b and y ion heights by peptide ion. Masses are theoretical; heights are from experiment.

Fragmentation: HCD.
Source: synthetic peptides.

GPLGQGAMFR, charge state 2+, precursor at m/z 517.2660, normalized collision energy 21
155.081  45 = b2, 175.119  8 = y1, 268.166  36 = b3, 322.187  8 = y2, 325.187  17 = b4,
355.176  1 = y6++, 440.229  12 = y8++, 453.246  28 = b5, 488.755  22 = y9++, 510.267  3 = b6,
524.265  9 = y4, 581.286  68 = y5, 709.345  26 = y6, 712.345  3 = b8, 766.366  100 = y7,
859.413  2 = b9, 879.451  32 = y8

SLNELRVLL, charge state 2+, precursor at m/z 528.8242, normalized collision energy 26
132.102  12 = y1, 201.123  31 = b2, 245.186  14 = y2, 315.166  5 = b3, 344.254  2 = y3,
357.201  7 = b6++, 406.735  8 = b7++, 428.766  9 = y7++, 444.209  6 = b4, 463.277  6 = b8++,
485.308  2 = y8++, 500.355  11 = y4, 613.440  24 = y5, 713.394  9 = b6, 742.482  22 = y6,
812.462  34 = b7, 856.525  100 = y7, 925.547  16 = b8

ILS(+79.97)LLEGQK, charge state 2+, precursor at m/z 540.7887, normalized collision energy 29
147.113  17 = y1, 227.175  73 = b2, 332.193  34 = y3, 394.174  12 = b3, 461.235  33 = y4,
484.247  14 = y8++, 574.320  43 = y5, 687.404  23 = y6, 854.402  100 = y7, 967.486  21 = y8

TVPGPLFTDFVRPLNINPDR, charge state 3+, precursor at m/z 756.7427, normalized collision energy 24
201.123  25 = b2, 670.875  6 = y11++, 728.369  6 = y6, 778.913  19 = y13++, 852.447  19 = y14++,
957.515  12 = y16++, 986.026  19 = y17++, 1034.552  100 = y18++

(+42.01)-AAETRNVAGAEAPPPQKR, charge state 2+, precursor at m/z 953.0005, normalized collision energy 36
175.119  100 = y1, 185.092  16 = b2, 303.214  8 = y2, 314.135  18 = b3, 415.182  11 = b4,
456.730  7 = b9++, 528.325  12 = y4, 556.770  3 = b11++, 571.283  18 = b5, 625.378  20 = y5,
685.326  8 = b6, 722.431  72 = y6, 745.913  6 = y14++, 784.395  8 = b7, 793.468  52 = y7,
796.437  84 = y15++, 855.432  17 = b8, 896.477  4 = y17++, 912.453  10 = b9, 922.510  16 = y8,
983.490  14 = b10, 993.548  9 = y9, 1050.569  29 = y10, 1112.533  74 = b11, 1121.606  43 = y11,
1183.570  61 = b12, 1220.675  11 = y12, 1280.623  10 = b13, 1334.718  18 = y13, 1602.787  4 = b16,
1730.882  11 = b17

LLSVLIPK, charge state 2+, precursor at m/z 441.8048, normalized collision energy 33
147.113  8 = y1, 227.175  18 = b2, 244.166  100 = y2, 314.207  3 = b3, 357.250  10 = y3,
413.276  18 = b4, 470.334  7 = y4, 526.360  3 = b5, 569.402  4 = y5, 656.434  39 = y6,
769.518  9 = y7

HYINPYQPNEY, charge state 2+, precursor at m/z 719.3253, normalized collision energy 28
182.081  7 = y1, 301.130  16 = b2, 311.124  2 = y2, 313.158  7 = b5++, 394.690  3 = b6++,
414.214  10 = b3, 425.167  5 = y3, 458.719  1 = b7++, 507.246  1 = b8++, 522.219  85 = y4,
528.257  44 = b4, 625.309  5 = b5, 628.788  7 = b10++, 650.278  3 = y5, 788.373  19 = b6,
910.394  5 = y7, 916.431  100 = b7, 1127.527  6 = b9, 1256.569  3 = b10

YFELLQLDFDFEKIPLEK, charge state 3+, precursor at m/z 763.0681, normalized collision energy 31
147.113  9 = y1, 276.155  16 = y2, 311.139  66 = b2, 389.239  5 = y3, 440.182  47 = b3,
486.292  100 = y4, 502.295  5 = y8++, 553.266  12 = b4, 559.808  3 = y9++, 599.376  11 = y5,
633.342  9 = y10++, 666.350  2 = b5, 690.856  9 = y11++, 727.471  9 = y6, 747.398  17 = y12++,
794.408  2 = b6, 811.427  16 = y13++, 856.514  6 = y7, 867.969  22 = y14++, 924.511  11 = y15++,
989.033  14 = y16++, 1003.582  8 = y8, 1062.567  3 = y17++, 1118.609  6 = y9, 1265.678  6 = y10,
1380.705  9 = y11, 1493.789  6 = y12

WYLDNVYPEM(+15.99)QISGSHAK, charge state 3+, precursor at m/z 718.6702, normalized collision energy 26
147.113  2 = y1, 218.150  4 = y2, 350.150  33 = b2, 350.193  2 = y7++, 355.209  3 = y3,
463.234  5 = b3, 487.740  13 = y9++, 499.262  9 = y5, 552.261  2 = y10++, 578.261  5 = b4,
586.294  47 = y6, 600.788  100 = y11++, 682.319  63 = y12++, 692.304  5 = b5, 699.378  17 = y7,
731.853  7 = y13++, 788.875  8 = y14++, 791.372  20 = b6, 827.437  12 = y8, 846.388  18 = y15++,
902.930  58 = y16++, 954.436  15 = b7, 974.472  9 = y9, 984.462  17 = y17++, 1004.449  1 = b17++,
1103.515  3 = y10, 1180.531  3 = b9, 1200.568  53 = y11, 1363.631  9 = y12

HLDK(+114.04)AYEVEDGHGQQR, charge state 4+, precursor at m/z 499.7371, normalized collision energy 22
175.119  1 = y1, 251.150  5 = b2, 304.661  6 = b4++, 313.162  2 = y5++, 340.180  44 = b5++,
341.673  27 = y6++, 342.497  3 = y9+++, 366.177  5 = b3, 385.511  1 = y10+++, 399.186  10 = y7++,
421.711  37 = b6++, 431.236  2 = y3, 439.865  18 = y11+++, 463.544  2 = y12+++, 463.707  39 = y8++,
486.233  38 = b7++, 488.258  14 = y4, 503.564  6 = b12+++, 513.242  97 = y9++, 535.767  10 = b8++,
544.257  7 = y13+++, 577.763  100 = y10++, 582.599  6 = y14+++, 600.288  2 = b9++, 608.315  5 = b4,
620.294  6 = y15+++, 625.316  1 = y5, 657.802  9 = b10++, 659.295  69 = y11++, 679.352  15 = b5,
682.338  3 = y6, 694.813  8 = y12++, 797.365  2 = y7, 842.416  3 = b6, 926.407  1 = y8,
971.458  2 = b7

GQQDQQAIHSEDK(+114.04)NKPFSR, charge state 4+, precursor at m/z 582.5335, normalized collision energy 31
175.119  3 = y1, 186.087  68 = b2, 253.640  4 = y4++, 262.151  4 = y2, 314.146  7 = b3,
317.687  2 = y5++, 374.709  2 = y6++, 409.219  3 = y3, 429.173  3 = b4, 486.908  21 = y11+++,
495.778  21 = y7++, 506.272  48 = y4, 524.602  8 = y12+++, 548.281  34 = y13+++, 553.291  9 = y8++,
557.231  2 = b5, 565.256  4 = b14+++, 590.968  20 = y14+++, 617.812  5 = y9++, 633.654  20 = y15+++,
661.328  39 = y10++, 671.996  100 = y16+++, 689.328  4 = b17+++, 714.682  88 = y17+++, 718.338  3 = b18+++,
729.858  86 = y11++, 748.410  5 = y6, 786.400  25 = y12++, 821.918  32 = y13++, 885.948  16 = y14++,
949.977  5 = y15++, 990.548  3 = y7, 1007.490  7 = y16++

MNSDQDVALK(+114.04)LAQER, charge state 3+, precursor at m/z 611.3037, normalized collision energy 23
175.119  3 = y1, 246.091  31 = b2, 304.162  7 = y2, 308.674  2 = y5++, 333.123  4 = b3,
429.743  23 = y6++, 432.220  20 = y3, 448.150  3 = b4, 486.285  24 = y7++, 503.257  42 = y4,
521.804  15 = y8++, 571.338  7 = y9++, 576.208  2 = b5, 608.785  6 = b10++, 616.341  47 = y5,
628.852  5 = y10++, 665.327  3 = b11++, 691.235  6 = b6, 692.881  9 = y11++, 700.846  2 = b12++,
750.394  16 = y12++, 790.304  8 = b7, 793.910  100 = y13++, 850.932  74 = y14++, 858.479  20 = y6,
861.341  8 = b8, 971.563  9 = y7, 974.425  7 = b9, 1042.600  14 = y8, 1141.669  2 = y9,
1216.563  1 = b10, 1256.696  2 = y10

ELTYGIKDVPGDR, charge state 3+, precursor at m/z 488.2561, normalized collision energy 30
175.119  17 = y1, 222.614  44 = y4++, 243.134  4 = b2, 290.146  2 = y2, 347.167  18 = y3,
393.709  11 = y7++, 444.220  100 = y4, 450.251  2 = y8++, 478.762  25 = y9++, 543.289  10 = y5,
560.293  23 = y10++, 610.817  31 = y11++, 658.315  14 = y6, 667.359  4 = y12++, 786.410  7 = y7,
920.472  2 = b8, 956.516  2 = y9

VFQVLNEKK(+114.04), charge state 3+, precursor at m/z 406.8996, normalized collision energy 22
195.129  4 = y2++, 247.144  90 = b2, 259.650  3 = y3++, 261.156  21 = y1, 316.672  7 = y4++,
373.214  27 = y5++, 375.203  86 = b3, 389.251  88 = y2, 422.748  27 = y6++, 474.271  29 = b4,
486.777  56 = y7++, 518.293  32 = y3, 560.311  74 = y8++, 587.355  4 = b5, 632.336  99 = y4,
701.398  3 = b6, 745.420  100 = y5, 844.489  51 = y6